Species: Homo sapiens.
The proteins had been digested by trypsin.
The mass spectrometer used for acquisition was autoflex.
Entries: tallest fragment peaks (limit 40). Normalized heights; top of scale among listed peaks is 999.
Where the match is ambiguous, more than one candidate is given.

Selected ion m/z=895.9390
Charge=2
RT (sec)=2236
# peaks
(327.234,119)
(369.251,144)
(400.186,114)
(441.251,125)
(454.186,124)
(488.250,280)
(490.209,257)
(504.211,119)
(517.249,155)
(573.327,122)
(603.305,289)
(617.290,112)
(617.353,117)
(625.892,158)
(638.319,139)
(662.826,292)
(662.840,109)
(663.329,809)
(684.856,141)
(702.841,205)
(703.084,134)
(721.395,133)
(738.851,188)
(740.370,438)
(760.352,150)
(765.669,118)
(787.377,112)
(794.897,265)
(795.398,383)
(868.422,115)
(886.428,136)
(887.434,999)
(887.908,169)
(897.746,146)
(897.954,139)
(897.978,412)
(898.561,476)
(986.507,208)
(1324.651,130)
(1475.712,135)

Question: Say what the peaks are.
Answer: 603.305 [y5] | 740.370 [y6 +H] | 887.434 [y7 +F] | 986.507 [y8 +V] | 638.319 [y11²⁺ +TST] | 702.841 [y12²⁺ +E] | 1475.712 [y13 +A] | 794.897 [y14²⁺ +L] | 617.290 [b6] | 787.377 [b8-H2O] | 886.428 [b9-H2O] | 795.398 [y14²⁺ 13C]

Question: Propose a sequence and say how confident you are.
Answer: AMLAETSTVFHQNDVK
Reliability: almost certain